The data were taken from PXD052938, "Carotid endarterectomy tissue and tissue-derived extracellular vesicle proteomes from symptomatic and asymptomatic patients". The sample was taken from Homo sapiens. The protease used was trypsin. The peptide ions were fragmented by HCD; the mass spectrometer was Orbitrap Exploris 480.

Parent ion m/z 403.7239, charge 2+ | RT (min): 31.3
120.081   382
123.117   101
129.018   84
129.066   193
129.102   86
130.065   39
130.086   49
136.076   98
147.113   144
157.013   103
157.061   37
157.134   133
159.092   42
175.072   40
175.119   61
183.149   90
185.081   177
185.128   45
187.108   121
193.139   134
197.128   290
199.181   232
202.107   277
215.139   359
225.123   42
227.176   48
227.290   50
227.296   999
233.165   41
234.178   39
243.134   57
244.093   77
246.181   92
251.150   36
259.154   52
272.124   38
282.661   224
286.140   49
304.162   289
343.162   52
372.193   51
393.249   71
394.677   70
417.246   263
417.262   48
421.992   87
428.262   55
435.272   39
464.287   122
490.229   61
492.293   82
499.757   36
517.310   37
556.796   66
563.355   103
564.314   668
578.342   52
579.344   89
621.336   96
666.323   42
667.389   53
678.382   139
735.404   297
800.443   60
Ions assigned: y1+ (147.113); y2+ (246.181); y3+ (393.249); y4+ (464.287); y5+ (563.355); y6+ (678.382); y7+ (735.404); b2+ (129.066); b3+ (244.093); b4+ (343.162); y1-H2O+ (129.102); y1-NH3+ (130.086); int GDV (272.124); int DVA (286.140); Imm-F (120.081)
Plausible peptides: {"AGDVAFVK": "very high"}
Molecular formula: C37H59N9O11
Monoisotopic mass: 805.4334 Da
Observed mass: 805.433 Da
Peptide ends: one end was not made by the enzyme
Residues whose order the peaks leave open: none